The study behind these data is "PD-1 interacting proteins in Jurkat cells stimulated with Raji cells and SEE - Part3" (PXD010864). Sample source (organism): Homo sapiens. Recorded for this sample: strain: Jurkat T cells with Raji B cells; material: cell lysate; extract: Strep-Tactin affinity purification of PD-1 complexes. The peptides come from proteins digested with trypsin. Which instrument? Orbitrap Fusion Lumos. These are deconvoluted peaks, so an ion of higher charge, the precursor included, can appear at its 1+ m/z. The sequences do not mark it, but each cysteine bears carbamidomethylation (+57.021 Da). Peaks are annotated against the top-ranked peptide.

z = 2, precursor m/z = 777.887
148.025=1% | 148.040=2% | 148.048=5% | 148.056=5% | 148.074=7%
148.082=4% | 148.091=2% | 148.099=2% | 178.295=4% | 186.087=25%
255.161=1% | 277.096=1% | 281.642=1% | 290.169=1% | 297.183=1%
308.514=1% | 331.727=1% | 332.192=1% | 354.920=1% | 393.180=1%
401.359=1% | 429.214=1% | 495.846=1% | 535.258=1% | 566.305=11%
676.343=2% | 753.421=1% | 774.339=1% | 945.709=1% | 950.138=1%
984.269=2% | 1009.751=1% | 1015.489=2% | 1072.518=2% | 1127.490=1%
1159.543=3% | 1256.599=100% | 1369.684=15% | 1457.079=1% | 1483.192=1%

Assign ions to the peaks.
[(332.192, "y3"), (566.305, "y5"), (1015.489, "y9"), (1072.518, "y10"), (1159.543, "y11"), (1256.599, "y12"), (1369.684, "y13"), (186.087, "b2"), (676.343, "y13-H2O++")]

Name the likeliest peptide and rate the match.
GQLPSGSSQFPHGQK
Reliability: 99%